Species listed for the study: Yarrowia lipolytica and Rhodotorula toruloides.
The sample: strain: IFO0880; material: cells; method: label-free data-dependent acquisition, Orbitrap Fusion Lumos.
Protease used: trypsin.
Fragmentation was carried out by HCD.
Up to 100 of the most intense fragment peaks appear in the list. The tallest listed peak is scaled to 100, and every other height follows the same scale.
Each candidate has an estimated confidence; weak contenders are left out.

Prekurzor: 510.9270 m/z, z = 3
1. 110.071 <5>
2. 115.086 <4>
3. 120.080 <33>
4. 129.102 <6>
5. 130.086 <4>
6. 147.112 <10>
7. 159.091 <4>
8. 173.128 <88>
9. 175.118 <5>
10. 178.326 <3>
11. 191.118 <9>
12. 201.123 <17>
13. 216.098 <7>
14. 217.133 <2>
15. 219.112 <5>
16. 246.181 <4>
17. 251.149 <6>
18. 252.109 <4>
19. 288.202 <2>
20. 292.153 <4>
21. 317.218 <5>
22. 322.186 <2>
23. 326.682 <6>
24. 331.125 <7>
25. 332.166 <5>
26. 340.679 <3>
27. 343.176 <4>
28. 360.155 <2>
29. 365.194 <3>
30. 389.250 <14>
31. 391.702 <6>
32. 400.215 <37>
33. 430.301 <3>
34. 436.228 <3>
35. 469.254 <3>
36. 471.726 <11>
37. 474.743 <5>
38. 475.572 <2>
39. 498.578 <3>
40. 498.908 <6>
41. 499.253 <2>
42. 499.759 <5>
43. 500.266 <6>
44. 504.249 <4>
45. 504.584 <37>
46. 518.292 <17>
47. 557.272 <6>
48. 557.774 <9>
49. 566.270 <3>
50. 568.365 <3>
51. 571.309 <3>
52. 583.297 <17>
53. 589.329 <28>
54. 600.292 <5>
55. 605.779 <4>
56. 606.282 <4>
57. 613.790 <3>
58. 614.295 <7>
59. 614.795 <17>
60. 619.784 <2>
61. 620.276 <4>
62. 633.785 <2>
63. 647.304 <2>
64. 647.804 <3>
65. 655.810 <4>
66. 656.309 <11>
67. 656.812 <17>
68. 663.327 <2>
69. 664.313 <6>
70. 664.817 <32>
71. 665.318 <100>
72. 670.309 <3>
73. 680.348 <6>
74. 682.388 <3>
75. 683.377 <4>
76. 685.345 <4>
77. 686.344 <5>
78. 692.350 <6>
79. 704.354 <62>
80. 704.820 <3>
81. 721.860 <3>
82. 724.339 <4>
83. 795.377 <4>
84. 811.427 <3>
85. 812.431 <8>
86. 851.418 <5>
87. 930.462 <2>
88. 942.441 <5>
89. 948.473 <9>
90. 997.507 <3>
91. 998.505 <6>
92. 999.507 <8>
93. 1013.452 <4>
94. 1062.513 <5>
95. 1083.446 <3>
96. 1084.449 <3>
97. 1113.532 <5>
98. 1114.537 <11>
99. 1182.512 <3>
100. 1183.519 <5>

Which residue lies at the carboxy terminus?
Arginine, symbol R.

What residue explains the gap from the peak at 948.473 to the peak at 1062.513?
Gap of 114.040 observed, consistent with residue mass 114.043 for asparagine (N).

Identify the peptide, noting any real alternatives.
FALHNPFDAETLR (secure, 99%)

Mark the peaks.
y1 = 175.12 | y2 = 288.20 | y3 = 389.25 | y4 = 518.29 | y5 = 589.33 | y6 = 704.35 | y7 = 851.42 | y8 = 948.47 | y8^2+ = 474.74 | y9 = 1062.51 | y10^2+ = 600.29 | y12^2+ = 692.35 | b2 = 219.11 | b4 = 469.25 | b5 = 583.30 | b5^2+ = 292.15 | b6 = 680.35 | b6^2+ = 340.68 | b8 = 942.44 | b8^2+ = 471.73 | y6-H2O = 686.34 | y8-H2O = 930.46 | b5-NH3 = 566.27 | b6-NH3 = 663.33 | b6-NH3^2+ = 332.17 | b12-NH3^2+ = 670.31 | a2 = 191.12 | int ALH = 322.19 | int PFD = 360.16 | int LHN = 365.19 | int ALHN = 436.23 | immonium H = 110.07 | immonium F = 120.08

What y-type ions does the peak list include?
y1, y2, y3, y4, y5, y6, y7, y8, y9, y10 and y12.

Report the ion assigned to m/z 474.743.
The ion observed at m/z 474.743 is y8^2+. It represents the last 8 residues (PFDAETLR), charge 2+.

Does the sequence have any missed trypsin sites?
The peptide contains none.

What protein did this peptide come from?
U3 small nucleolar RNA-associated protein 10 (FGENESH: predicted gene_13.77, A0A0K3CT51, Rhodotorula toruloides), residues 275 to 287 (shared; other genes: 2).